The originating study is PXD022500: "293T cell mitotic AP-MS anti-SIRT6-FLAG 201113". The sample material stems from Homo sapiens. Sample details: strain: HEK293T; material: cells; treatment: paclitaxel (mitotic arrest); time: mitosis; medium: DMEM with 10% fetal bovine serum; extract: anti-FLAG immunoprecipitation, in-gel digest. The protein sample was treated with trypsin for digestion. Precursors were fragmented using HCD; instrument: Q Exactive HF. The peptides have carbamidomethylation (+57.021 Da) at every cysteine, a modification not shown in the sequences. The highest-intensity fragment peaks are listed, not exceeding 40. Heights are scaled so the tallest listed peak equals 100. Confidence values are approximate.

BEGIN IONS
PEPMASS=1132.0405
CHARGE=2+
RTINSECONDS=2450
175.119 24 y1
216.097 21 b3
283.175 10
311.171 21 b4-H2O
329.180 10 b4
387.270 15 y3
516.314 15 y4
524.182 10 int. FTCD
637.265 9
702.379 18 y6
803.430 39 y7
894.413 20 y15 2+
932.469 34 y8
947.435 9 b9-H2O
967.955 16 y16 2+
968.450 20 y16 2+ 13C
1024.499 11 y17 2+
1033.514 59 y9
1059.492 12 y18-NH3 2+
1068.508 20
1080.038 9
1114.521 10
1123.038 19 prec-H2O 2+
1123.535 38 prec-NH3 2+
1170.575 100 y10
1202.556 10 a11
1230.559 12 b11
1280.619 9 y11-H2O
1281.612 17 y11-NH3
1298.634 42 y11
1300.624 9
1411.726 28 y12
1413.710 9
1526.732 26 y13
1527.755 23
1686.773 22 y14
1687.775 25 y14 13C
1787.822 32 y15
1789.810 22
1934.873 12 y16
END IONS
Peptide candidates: {"GASLFTCDLQHTETGEEVLR": "99%"}
PTMs: only the fixed ones
Molecular formula: C95H151N27O35S
Theoretical neutral mass: 2262.0587 Da
Precursor error: +3.4 ppm
Matched intensity: 86%
Bonds covered: 15 of 19
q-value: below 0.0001
Protein match: Vam6/Vps39-like protein (VPS39, Q96JC1)
Taxon: Homo sapiens